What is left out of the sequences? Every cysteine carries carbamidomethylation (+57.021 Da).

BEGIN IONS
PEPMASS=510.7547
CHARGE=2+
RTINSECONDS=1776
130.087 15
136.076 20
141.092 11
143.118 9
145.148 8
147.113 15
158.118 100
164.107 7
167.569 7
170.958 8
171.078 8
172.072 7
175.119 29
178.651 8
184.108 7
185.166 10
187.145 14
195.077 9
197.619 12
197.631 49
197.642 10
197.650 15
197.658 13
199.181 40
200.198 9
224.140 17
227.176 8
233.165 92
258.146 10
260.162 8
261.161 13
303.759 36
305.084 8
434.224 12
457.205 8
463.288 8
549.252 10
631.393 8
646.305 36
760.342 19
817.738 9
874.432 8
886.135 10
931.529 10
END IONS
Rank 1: FLNPDGTEK
Certainty: 99%
Theoretical neutral mass: 1019.4924 Da | Precursor mass error: +2.4 ppm | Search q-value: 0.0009 | Species: Equus caballus | Order not shown by the fragments: F1-L2, G6-E8
Explained peaks: a2 (233.165) | y6 (646.305) | y7 (760.342) | y1-NH3 (130.087) | y1 (147.113) | b2 (261.161) | y4 (434.224) | y5 (549.252) | y2-H2O (258.146)

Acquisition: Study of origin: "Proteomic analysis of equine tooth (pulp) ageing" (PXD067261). This sample is of Equus caballus origin. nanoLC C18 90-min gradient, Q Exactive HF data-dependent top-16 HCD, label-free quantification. The sample: material: dental pulp of cheek tooth; extract: guanidine hydrochloride extract. Proteins were proteolysed with trypsin. The instrument used was Q Exactive HF.